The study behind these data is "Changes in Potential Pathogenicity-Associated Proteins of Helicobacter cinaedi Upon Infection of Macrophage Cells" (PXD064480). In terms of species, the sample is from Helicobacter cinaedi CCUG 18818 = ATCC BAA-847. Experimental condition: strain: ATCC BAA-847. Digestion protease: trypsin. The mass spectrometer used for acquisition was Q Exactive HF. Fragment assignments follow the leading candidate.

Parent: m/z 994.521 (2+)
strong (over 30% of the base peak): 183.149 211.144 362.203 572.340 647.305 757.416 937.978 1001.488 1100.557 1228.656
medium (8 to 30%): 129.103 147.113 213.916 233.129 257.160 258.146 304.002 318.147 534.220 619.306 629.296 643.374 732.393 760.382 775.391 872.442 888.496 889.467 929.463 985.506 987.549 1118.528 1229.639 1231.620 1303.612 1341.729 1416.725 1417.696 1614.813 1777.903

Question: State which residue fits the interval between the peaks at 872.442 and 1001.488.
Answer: Peak-to-peak difference 129.046; matches glutamate (E), residue mass 129.043.

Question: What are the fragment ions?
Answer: y5 at 572.340 | y17^2+ at 937.978 | y3 at 362.203 | y10 at 1100.557 | y11 at 1228.656 | y9 at 1001.488 | y7 at 757.416 | b2 at 211.144 | b6 at 647.305 | a2 at 183.149 | y1-H2O at 129.103 | b8 at 888.496 | b13 at 1416.725 | prec-H2O^2+ at 985.506 | y8 at 872.442 | a7 at 732.393 | b9 at 987.549 | y15 at 1614.813 | b7 at 760.382 | y16 at 1777.903 | b6-H2O at 629.296 | y12 at 1341.729 | int. PYGSE at 534.220 | y17-NH3^2+ at 929.463 | y2-NH3 at 258.146 | a6 at 619.306 | y2-H2O at 257.160 | y1 at 147.113 | int. PYG at 318.147 | y16^2+ at 889.467 | b11 at 1231.620 | y6 at 643.374

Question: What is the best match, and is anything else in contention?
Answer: {"IPYGSELKVEDNAPISQK": "99%"}